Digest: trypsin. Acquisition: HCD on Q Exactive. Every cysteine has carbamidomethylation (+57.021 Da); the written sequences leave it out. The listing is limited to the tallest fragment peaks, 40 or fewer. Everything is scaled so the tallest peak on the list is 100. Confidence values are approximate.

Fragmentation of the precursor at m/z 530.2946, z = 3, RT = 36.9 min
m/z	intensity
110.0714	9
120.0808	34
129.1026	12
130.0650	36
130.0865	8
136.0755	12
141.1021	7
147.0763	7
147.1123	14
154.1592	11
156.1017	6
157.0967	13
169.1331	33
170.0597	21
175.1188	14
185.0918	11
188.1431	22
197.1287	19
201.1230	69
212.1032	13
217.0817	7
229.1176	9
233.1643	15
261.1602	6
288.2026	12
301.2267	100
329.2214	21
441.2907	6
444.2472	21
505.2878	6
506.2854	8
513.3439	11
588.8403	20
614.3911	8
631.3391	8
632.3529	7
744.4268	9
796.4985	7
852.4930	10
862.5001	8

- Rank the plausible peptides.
  1. DIPSPNITHTPVGIK [very high, 99%]

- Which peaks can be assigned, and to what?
  - 201.1230: a2
- 588.8403: y11 2+
- 147.1123: y1
- 129.1026: y1-H2O
- 513.3439: y5
- 852.4930: y8
- 110.0714: imm H
- 229.1176: b2
- 614.3911: y6
- 130.0865: y1-NH3
- 632.3529: y12 2+

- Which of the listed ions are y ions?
  y1, y5, y6, y8, y11 and y12.

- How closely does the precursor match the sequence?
  With a calculated m/z of 530.2946, the error comes to -0.1 ppm.

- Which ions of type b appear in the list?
  b2.